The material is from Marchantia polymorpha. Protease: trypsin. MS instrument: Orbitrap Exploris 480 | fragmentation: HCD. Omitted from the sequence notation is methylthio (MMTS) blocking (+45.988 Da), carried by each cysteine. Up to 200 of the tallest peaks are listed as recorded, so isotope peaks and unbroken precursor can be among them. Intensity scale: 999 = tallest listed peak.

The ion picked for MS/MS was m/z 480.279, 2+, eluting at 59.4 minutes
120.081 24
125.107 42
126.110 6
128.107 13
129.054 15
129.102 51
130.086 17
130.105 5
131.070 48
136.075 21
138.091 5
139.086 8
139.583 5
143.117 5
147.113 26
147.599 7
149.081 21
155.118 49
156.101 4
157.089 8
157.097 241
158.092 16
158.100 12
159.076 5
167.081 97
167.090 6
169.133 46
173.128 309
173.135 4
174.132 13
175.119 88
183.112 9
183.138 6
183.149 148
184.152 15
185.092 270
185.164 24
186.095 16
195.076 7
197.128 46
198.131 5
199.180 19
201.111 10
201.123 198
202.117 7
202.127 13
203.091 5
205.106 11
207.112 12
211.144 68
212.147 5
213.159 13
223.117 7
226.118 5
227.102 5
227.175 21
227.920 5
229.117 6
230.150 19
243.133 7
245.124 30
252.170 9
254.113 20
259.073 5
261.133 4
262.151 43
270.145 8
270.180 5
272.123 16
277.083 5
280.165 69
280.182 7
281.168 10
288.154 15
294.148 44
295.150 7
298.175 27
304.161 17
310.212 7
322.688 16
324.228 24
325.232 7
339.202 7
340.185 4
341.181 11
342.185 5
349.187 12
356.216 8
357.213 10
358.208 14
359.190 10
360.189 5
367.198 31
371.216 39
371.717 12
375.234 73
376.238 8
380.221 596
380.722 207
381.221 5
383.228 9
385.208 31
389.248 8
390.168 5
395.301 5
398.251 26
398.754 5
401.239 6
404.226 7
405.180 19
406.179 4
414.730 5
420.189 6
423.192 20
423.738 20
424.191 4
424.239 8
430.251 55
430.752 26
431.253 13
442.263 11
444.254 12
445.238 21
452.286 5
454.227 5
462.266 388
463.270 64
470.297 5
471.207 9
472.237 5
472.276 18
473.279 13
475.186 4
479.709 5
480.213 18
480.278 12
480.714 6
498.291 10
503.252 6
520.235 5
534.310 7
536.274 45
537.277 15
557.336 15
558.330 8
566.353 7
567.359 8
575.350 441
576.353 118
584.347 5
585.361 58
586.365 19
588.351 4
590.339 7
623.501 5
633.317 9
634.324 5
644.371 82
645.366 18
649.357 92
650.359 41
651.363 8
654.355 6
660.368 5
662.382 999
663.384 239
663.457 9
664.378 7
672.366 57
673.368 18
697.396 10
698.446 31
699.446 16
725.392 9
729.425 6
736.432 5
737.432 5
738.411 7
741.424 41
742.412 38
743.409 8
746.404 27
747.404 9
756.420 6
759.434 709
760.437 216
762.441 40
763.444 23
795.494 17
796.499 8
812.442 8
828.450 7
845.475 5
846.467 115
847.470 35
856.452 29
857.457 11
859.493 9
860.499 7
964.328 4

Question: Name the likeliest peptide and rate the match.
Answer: LSPSLSLSR
Conf.: almost certain

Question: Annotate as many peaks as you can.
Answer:
m/z 662.382: y6
m/z 759.434: y7
m/z 380.221: y7 2+
m/z 575.350: y5
m/z 462.266: y4
m/z 173.128: a2
m/z 185.092: internal SP
m/z 157.097: internal SP-CO
m/z 663.384: y6 isotope
m/z 760.437: y7 isotope
m/z 380.722: y7 2+ isotope
m/z 201.123: b2
m/z 576.353: y5 isotope
m/z 846.467: y8
m/z 167.081: internal SP-H2O
m/z 175.119: y1
m/z 644.371: y6-H2O
m/z 375.234: y3
m/z 280.165: b3-H2O
m/z 463.270: y4 isotope
m/z 262.151: y2
m/z 741.424: y7-H2O
m/z 371.216: y7-H2O 2+
m/z 742.412: y7-NH3
m/z 847.470: y8 isotope
m/z 367.198: b4-H2O
m/z 385.208: b4
m/z 245.124: y2-NH3
m/z 298.175: b3
m/z 445.238: y4-NH3
m/z 254.113: internal SPS-H2O
m/z 423.738: y8 2+
m/z 158.092: y1-NH3
m/z 322.688: y6-H2O 2+
m/z 272.123: internal SPS
m/z 186.095: internal SP isotope
m/z 557.336: y5-H2O
m/z 288.154: internal SLS
m/z 358.208: y3-NH3
m/z 202.127: b2 isotope
m/z 174.132: a2 isotope
m/z 480.278: p 2+
m/z 158.100: internal SP-CO isotope
m/z 371.717: y7-H2O 2+ isotope
m/z 444.254: y4-H2O
m/z 498.291: b5
m/z 357.213: a4
m/z 281.168: b3-H2O isotope
m/z 183.112: b2-H2O
m/z 743.409: y7-NH3 isotope
m/z 424.239: y8 2+ isotope
m/z 376.238: y3 isotope
m/z 270.145: internal SLS-H2O
m/z 828.450: y8-H2O
m/z 401.239: internal SLSL
m/z 381.221: y7 2+ 2nd isotope
m/z 270.180: a3
m/z 414.730: y8-H2O 2+
m/z 470.297: a5

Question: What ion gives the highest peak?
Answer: You are looking at y6 at m/z 662.382, which corresponds to the last 6 residues (SLSLSR), charge 1+.

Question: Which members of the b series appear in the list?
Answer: b2, b3, b4 and b5.

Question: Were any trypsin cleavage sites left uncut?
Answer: None present.